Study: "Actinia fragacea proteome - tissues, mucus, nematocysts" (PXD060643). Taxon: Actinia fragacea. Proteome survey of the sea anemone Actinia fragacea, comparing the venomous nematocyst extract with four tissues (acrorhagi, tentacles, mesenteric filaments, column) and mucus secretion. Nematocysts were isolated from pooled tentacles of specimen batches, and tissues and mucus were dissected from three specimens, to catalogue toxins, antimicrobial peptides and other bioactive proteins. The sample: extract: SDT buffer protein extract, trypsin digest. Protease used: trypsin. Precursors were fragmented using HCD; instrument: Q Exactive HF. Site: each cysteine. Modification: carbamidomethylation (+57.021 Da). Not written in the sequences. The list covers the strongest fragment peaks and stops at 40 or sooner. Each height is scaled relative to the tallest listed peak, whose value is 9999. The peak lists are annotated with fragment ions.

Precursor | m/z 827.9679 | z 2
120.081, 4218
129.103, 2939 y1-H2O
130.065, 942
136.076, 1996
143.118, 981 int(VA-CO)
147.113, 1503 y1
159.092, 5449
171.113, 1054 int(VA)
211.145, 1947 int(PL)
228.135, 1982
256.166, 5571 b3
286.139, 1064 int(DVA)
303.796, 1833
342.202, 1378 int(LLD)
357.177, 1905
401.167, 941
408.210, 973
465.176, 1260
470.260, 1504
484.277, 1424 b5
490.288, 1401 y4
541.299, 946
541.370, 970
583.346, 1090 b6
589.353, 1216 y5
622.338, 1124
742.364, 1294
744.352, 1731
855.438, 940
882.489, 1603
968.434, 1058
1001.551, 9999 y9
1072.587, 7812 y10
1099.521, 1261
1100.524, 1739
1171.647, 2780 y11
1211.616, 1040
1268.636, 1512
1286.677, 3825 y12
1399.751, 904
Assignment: AALLDVAPLSDVTEIK (firm, 99%)
Modified residues: none
Bonds covered: 8 of 15
From protein: Electron transfer flavoprotein subunit alpha (LOC116297087, A0A6P8HXJ6)
Residues the ladder does not order: A1-L3, P8-D11, T13-I15